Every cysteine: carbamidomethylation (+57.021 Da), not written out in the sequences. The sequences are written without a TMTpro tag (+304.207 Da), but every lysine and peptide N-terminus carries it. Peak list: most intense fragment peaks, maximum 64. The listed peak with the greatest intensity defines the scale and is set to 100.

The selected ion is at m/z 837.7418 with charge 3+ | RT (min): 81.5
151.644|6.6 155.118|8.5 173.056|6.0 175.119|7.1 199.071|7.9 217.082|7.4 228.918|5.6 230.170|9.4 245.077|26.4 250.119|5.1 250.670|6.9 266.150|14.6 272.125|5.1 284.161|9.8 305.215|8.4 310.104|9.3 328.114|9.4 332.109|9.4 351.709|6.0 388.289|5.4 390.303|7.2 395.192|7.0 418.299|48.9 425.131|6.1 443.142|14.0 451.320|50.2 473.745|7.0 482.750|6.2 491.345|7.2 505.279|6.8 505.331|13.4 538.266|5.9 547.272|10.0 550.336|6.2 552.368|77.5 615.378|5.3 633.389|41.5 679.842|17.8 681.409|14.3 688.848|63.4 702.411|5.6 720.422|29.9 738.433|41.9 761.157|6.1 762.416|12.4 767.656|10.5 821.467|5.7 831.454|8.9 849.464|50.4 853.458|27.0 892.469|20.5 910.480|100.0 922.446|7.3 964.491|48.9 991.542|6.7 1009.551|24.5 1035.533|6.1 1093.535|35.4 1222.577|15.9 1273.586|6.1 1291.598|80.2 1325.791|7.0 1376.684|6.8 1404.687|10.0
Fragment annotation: 451.320 [y1 +K], 552.368 [y2 +T], 681.409 [y3 +E], 738.433 [y4 +G], 853.458 [y5 +D], 910.480 [y6 +G], 1009.551 [y7 +V], 505.279 [y7++], 418.299 [b1 +I], 505.331 [b2 +S], 633.389 [b3 +Q], 720.422 [b4 +S], 849.464 [b5 +E], 964.491 [b6 +D], 1093.535 [b7 +E], 1222.577 [b8 +E], 892.469 [y6-H2O], 991.542 [y7-H2O], 615.378 [b3-H2O], 702.411 [b4-H2O], 831.454 [b5-H2O], 1291.598 [b9-H3PO4], 1404.687 [b10-H3PO4], 390.303 [a1], 821.467 [a5], 173.056 [GD internal], 199.071 [SE-H2O internal], 217.082 [SE internal], 245.077 [ED internal], 272.125 [VGD internal], 332.109 [SED internal], 305.215 [cleaved tag]
Plausible peptides:
1) ISQSEDEES(ph)IVGDGETK 99%
Chemical formula: C89[13C]14H170N21[15N]4O44P
Error: +4.5 ppm
Explained intensity: 73%
Source protein: Stannin (Snn, P61807)
Protein's organism: Mus musculus
Neutral mass: 2510.204 Da
Order not shown by the fragments: S9-I10

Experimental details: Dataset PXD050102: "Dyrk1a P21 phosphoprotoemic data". The sample material stems from Mus musculus. Experimental condition: material: whole brain; time: postnatal day 21; extract: phosphopeptide immunoaffinity enrichment. The protein sample was treated with trypsin for digestion. Acquisition: HCD on Orbitrap Fusion.